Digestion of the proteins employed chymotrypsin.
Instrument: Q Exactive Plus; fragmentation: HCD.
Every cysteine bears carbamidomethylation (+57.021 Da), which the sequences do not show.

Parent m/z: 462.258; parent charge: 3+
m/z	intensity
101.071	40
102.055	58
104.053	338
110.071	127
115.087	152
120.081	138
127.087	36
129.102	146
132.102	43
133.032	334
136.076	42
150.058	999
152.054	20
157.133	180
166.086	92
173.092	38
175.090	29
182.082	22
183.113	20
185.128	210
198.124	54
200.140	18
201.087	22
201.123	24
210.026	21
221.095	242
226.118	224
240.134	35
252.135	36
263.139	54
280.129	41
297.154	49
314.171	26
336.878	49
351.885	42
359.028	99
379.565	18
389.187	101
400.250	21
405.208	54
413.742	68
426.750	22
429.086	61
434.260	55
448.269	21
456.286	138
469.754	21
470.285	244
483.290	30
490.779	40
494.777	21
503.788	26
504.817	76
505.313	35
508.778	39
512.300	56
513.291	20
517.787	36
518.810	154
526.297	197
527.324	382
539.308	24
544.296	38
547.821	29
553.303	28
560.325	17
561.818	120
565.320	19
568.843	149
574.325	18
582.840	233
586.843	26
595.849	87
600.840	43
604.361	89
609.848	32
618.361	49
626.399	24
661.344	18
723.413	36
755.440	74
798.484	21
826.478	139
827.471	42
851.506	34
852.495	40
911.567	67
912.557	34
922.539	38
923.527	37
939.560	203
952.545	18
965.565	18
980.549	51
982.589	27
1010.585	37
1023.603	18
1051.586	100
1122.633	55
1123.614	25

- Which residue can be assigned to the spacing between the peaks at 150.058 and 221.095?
  The spacing of 71.037 matches alanine (A), whose residue mass is 71.037.

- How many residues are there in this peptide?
  12 amino acid residues.

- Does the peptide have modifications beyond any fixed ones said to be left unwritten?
  No, none to report.

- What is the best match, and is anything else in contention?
  IAEKVREIPQAM
Assignment confidence: almost certain

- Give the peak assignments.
  150.058 → y1
104.053 → imm. M
470.285 → b8 2+
221.095 → y2
582.840 → b10 2+
185.128 → b2
939.560 → b8
157.133 → a2
518.810 → b9 2+
826.478 → b7
413.742 → b7 2+
911.567 → a8
102.055 → imm. E
618.361 → b11 2+
297.154 → PQA internal
101.071 → imm. Q
922.539 → b8-NH3
609.848 → b11-NH3 2+
314.171 → b3
798.484 → a7
574.325 → b10-NH3 2+

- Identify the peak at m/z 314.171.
  For m/z 314.171, the assignment is b3: the first 3 residues (IAE), charge 1+.

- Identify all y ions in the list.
  y1 and y2.